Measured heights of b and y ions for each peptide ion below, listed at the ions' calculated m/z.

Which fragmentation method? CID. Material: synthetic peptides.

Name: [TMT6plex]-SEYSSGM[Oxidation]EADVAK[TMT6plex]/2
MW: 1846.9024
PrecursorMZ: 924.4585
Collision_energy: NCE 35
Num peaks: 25
317.202 4 b1
376.276 26 y1
446.245 26 b2
447.313 23 y2
546.381 100 y3
609.308 18 b3
661.408 15 y4
696.340 19 b4
701.840 1 y11^2
732.445 32 y5
783.372 18 b5
840.394 7 b6
861.488 12 y6
987.429 7 b7
1008.523 3 y7
1065.545 10 y8
1116.472 13 b8
1152.577 9 y9
1187.509 8 b9
1239.609 17 y10
1302.536 61 b10
1401.604 14 b11
1402.672 16 y11
1472.641 15 b12
1531.715 4 y12

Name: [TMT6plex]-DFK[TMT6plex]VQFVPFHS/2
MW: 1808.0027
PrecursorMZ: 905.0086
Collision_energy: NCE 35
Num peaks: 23
345.197 15 b1
390.177 2 y3
487.230 35 y4
492.266 3 b2
538.829 6 b5^2
586.298 6 y5
612.363 20 b6^2
659.379 3 y9^2
661.897 43 b7^2
710.424 4 b8^2
732.914 7 y10^2
733.367 17 y6
783.958 40 b9^2
849.523 36 b3
852.487 100 b10^2
861.425 27 y7
948.592 7 b4
1076.651 10 b5
1223.719 21 b6
1317.752 1 y9
1322.787 86 b7
1464.820 3 y10
1566.908 8 b9

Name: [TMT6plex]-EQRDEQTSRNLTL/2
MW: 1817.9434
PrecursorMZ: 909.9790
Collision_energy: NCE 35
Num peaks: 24
359.213 8 b1
487.271 6 b2
558.778 2 b7^2
602.294 7 b8^2
616.378 4 y5
643.372 15 b3
666.847 5 y11^2
680.344 17 b9^2
703.410 6 y6
730.876 99 y12^2
737.366 20 b10^2
758.399 100 b4
793.908 17 b11^2
804.457 6 y7
844.432 49 b12^2
887.442 62 b5
932.516 28 y8
1015.501 5 b6
1061.559 88 y9
1116.548 3 b7
1176.585 23 y10
1203.580 2 b8
1332.687 1 y11
1460.745 2 y12

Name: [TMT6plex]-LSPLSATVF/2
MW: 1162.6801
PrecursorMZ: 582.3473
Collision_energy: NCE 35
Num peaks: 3
366.202 25 y3
798.492 100 b6
899.540 50 b7

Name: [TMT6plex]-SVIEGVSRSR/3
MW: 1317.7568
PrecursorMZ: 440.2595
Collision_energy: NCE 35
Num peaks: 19
131.579 2 y2^2
175.119 10 y1
253.146 2 y4^2
262.151 4 y2
302.680 2 y5^2
317.202 4 b1
331.191 100 y6^2
395.712 3 y7^2
416.271 19 b2
418.252 10 y3
452.254 5 y8^2
501.788 9 y9^2
505.284 7 y4
529.355 29 b3
572.830 15 b9^2
658.397 34 b4
661.374 3 y6
715.419 12 b5
814.487 1 b6

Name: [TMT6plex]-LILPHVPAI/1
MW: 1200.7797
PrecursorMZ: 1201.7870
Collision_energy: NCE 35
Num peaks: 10
456.338 7 b2
569.422 29 b3
633.372 7 y6
666.475 1 b4
746.456 3 y7
803.534 31 b5
859.540 1 y8
902.602 100 b6
999.655 1 b7
1070.692 16 b8

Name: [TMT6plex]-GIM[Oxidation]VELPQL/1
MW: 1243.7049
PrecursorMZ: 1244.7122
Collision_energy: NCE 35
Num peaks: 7
400.276 3 b2
547.311 4 b3
646.380 6 b4
775.422 45 b5
888.506 100 b6
985.559 3 b7
1113.618 14 b8